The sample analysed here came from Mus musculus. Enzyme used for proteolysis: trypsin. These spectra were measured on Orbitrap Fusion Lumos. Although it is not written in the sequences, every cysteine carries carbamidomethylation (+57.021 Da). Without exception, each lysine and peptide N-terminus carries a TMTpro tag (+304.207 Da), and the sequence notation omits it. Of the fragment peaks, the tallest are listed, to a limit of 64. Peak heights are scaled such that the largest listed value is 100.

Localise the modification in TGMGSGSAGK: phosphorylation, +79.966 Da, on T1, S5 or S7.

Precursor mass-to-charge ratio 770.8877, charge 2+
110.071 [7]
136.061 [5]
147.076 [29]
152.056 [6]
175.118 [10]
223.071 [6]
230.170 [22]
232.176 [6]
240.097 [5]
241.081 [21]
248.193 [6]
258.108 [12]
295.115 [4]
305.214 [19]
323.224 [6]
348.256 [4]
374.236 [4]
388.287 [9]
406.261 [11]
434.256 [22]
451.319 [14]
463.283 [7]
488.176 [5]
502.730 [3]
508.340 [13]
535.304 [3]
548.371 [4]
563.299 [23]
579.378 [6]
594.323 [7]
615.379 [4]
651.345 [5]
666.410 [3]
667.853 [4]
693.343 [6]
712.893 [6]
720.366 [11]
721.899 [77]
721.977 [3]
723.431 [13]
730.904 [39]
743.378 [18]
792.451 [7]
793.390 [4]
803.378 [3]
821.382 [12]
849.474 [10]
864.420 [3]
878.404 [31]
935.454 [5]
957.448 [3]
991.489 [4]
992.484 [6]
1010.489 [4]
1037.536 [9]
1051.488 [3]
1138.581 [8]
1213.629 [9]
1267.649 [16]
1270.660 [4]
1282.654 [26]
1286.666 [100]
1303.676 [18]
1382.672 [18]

The modification lies on S5, hence TGMGS(ph)GSAGK. S5, not S7, is consistent with y4 at 666.410 and y5 at 723.431. b1 at 406.261, b2 at 463.283 and b3 at 594.323: consistent with S5, not with T1.

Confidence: firm
Explained peaks:
ion	m/z
cleaved tag	305.214
b1	406.261
y1	451.319
b2	463.283
y2	508.340
y3	579.378
b3	594.323
b4	651.345
y4	666.410
b5-98	720.366
parent-98(2+)	721.899
y5	723.431
y6-98	792.451
y7-98	849.474
b7-98	864.420
b8-98	935.454
b9-98	992.484
y9-98	1037.536